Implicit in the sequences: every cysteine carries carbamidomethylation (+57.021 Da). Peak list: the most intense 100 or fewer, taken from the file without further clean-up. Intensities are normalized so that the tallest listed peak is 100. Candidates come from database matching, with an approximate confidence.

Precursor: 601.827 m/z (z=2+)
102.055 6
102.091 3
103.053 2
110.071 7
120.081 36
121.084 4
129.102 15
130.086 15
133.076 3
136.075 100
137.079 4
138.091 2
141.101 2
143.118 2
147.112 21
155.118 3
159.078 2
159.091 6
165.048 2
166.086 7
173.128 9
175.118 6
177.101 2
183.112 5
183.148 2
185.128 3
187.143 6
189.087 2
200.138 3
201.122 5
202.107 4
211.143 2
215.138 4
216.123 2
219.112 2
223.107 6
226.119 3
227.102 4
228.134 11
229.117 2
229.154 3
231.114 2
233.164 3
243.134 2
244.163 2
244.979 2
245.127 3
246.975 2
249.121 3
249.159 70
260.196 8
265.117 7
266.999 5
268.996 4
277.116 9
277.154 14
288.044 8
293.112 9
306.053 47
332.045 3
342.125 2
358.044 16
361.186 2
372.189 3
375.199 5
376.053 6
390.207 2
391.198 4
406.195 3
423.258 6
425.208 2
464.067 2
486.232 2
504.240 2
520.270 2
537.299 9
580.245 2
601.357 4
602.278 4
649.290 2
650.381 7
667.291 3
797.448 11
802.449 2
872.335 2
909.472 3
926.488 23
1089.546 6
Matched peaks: 102.06 [Imm-E]; 120.08 [Imm-F]; 121.08 [Imm-F+i]; 129.10 [y1-H2O]; 130.09 [y1-NH3]; 136.08 [Imm-Y]; 137.08 [Imm-Y+i]; 147.11 [y1]; 200.14 [internal LN-CO]; 228.13 [internal LN]; 249.12 [internal EF-CO]; 249.16 [a2]; 260.20 [y2]; 265.12 [internal YE-CO]; 277.12 [internal EF]; 277.15 [b2]; 293.11 [internal YE]; 375.20 [internal FLN]; 391.20 [internal LNY]; 406.20 [b3]; 423.26 [y3]; 504.24 [internal EFLN]; 520.27 [y4-NH3]; 537.30 [y4]; 650.38 [y5]; 797.45 [y6]; 909.47 [y7-NH3]; 926.49 [y7]; 1089.55 [y8]
Peptide: IYEFLNYLK - 0.99
Molecular formula: C60H87N11O15
Calculated monoisotopic mass: 1201.6383 Da
Intensity explained: 62%
Bonds covered: 8 of 8
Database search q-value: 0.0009
Protein: Nab6 protein (DASC09_025910, A0AAV5QL22)
Precursor neutral mass: 1201.639 Da
Residues the ladder does not order: none

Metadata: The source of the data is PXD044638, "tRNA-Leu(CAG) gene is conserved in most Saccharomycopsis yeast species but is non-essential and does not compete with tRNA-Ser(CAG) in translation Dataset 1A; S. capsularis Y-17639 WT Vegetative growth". Species of origin: Saccharomycopsis capsularis. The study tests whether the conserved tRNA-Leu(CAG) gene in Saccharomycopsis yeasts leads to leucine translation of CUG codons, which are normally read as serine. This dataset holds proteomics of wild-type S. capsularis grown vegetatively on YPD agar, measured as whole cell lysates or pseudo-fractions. Recorded for this sample: strain: NRRL Y-17639; genotype: wild type; material: cells; medium: YPD agar; time: vegetative growth, 3 days. Proteins were cut into peptides with trypsin. The mass spectrometer used for acquisition was Q Exactive. Processing: isotope clusters collapsed and converted to charge 1; other peaks left as measured.